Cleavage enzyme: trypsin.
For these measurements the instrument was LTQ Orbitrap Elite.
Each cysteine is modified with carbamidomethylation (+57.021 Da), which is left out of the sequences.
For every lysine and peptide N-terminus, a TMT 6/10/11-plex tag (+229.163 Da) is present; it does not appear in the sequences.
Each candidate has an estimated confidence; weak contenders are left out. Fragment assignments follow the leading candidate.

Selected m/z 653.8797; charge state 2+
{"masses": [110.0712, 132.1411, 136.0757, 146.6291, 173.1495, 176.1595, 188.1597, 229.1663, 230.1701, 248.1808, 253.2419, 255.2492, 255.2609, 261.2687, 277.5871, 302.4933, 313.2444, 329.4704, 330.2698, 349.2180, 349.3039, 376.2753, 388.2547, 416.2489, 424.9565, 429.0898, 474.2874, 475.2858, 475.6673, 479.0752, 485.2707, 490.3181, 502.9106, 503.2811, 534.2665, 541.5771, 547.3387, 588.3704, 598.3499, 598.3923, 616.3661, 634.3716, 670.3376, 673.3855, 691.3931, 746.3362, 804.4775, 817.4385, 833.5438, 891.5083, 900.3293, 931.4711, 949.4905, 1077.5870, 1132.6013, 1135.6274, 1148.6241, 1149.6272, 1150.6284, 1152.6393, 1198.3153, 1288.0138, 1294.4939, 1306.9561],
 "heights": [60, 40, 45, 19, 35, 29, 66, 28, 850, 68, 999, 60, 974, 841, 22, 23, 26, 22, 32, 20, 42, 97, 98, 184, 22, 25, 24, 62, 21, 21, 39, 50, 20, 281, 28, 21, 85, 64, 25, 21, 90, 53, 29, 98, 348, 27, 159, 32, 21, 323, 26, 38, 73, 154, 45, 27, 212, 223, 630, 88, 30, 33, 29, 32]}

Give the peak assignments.
230.1701 (whole tag) | 376.2753 (y_1) | 388.2547 (a_1) | 416.2489 (b_1) | 475.2858 (a_2) | 485.2707 (b_2-18) | 490.3181 (y_2) | 503.2811 (b_2) | 547.3387 (y_3) | 588.3704 (a_3) | 598.3499 (b_3-18) | 616.3661 (b_3) | 634.3716 (y_4) | 673.3855 (b_4) | 691.3931 (y_5) | 804.4775 (y_6) | 817.4385 (b_6) | 891.5083 (y_7)

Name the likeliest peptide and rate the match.
WSIGSGNK, 0.99

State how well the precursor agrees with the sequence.
The m/z should be 653.8796 in theory, so the error is +0.1 ppm.